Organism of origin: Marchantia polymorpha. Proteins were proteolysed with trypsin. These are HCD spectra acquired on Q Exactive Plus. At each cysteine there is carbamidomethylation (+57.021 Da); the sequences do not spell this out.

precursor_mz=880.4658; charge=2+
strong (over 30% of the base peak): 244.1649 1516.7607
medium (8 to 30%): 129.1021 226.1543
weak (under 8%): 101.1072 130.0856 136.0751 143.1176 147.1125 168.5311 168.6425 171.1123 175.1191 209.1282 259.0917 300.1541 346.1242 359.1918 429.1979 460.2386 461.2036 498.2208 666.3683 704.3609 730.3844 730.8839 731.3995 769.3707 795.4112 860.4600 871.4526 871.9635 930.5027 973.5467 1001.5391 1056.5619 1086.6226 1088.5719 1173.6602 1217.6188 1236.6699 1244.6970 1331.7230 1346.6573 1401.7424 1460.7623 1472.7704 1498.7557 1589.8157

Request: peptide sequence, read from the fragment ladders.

With a charge of 2+, the precursor at m/z 880.4658 amounts to 1758.917 Da as a neutral molecule.

We read the y series from the C-terminus, starting from water plus a proton (19.018):
y1 147.1125: +128.0947 = K
y2 244.1649: +97.0524 = P
y3 359.1918: +115.0269 = D
y4 460.2386: +101.0468 = T
y6 704.3609: +244.1223 = a gap consistent with F + P, or L/I + M
y7 860.4600: +156.0991 = R
y8 973.5467: +113.0867 = L/I
y9 1086.6226: +113.0759 = L/I
y10 1173.6602: +87.0376 = S
y11 1244.6970: +71.0368 = A
y12 1331.7230: +87.0260 = S
y13 1460.7623: +129.0393 = E
y14 1589.8157: +129.0534 = E
From the final y ion to the full peptide (MH+): 170.11 = a gap consistent with A + V, or G + L/I

b ladder, read from the N-terminal end, beginning with a proton (1.007):
b2 171.1123: +170.1050 = a gap consistent with A + V, or G + L/I
b3 300.1541: +129.0418 = E
b4 429.1979: +129.0438 = E
b? 1056.5619: +627.3640 = a gap that this step does not resolve
b? 1401.7424: +345.1805 = a gap that this step does not resolve
b? 1516.7607: +115.0183 = D
End of the b ladder to MH+ - H2O: 225.15 = a gap consistent with K + P

From these steps alone: (170.1050 Da)EESASLLR(244.1223 Da)TDPK. Leu and Ile weigh the same, so both are written L.

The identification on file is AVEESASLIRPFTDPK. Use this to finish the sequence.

170.1050 Da is AV, whose residues add up to 170.106.
244.1223 Da is PF, whose residues add up to 244.121.
Calculated mass 1758.915 Da; observed 1758.917 Da.

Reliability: 99%
Marked peaks: 101.11 = immonium K, 129.10 = y_1-H2O, 130.09 = y_1-NH3, 143.12 = a_2, 147.11 = y_1, 171.11 = b_2, 226.15 = y_2-H2O, 244.16 = y_2, 259.09 = EE internal, 300.15 = b_3, 346.12 = EES internal, 359.19 = y_3, 429.20 = b_4, 460.24 = y_4, 461.20 = PFTD internal, 498.22 = b_5-H2O, 666.37 = y_12++, 704.36 = y_6, 730.88 = y_13++, 769.37 = b_8-H2O, 795.41 = y_14++, 860.46 = y_7, 871.45 = prec-H2O++, 973.55 = y_8, 1056.56 = b_10, 1086.62 = y_9, 1173.66 = y_10, 1244.70 = y_11, 1331.72 = y_12, 1401.74 = b_13, 1460.76 = y_13, 1498.76 = b_14-H2O, 1516.76 = b_14, 1589.82 = y_14